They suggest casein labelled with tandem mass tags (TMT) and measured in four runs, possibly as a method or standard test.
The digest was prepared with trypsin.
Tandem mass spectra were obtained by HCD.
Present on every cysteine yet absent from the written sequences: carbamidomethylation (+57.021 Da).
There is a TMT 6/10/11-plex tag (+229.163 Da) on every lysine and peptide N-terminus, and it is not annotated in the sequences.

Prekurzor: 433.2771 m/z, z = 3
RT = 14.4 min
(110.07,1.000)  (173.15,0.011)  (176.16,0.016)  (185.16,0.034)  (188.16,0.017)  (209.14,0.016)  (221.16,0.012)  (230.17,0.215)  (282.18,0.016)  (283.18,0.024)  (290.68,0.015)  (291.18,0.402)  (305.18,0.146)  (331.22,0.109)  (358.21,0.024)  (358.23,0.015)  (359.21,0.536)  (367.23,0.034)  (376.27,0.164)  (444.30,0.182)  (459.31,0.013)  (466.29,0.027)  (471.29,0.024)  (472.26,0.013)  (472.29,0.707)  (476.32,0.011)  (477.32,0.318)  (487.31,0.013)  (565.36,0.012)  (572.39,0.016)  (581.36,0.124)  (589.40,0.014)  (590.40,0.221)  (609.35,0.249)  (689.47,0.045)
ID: ELHVLTK
Match probability: 0.99
Mods: only the fixed ones
Error: -5.9 ppm
Explained intensity: 84%
Bond coverage: 6 of 6
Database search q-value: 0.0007
Ions assigned: 110.07 is imm. H, 472.29 is b_2, 359.21 is b_1, 477.32 is y_2, 609.35 is b_3, 590.40 is y_3, 230.17 is intact tag, 444.30 is a_2, 376.27 is y_1, 305.18 is b_3++, 581.36 is a_3, 331.22 is a_1, 689.47 is y_4, 572.39 is y_3-H2O, 459.31 is y_2-H2O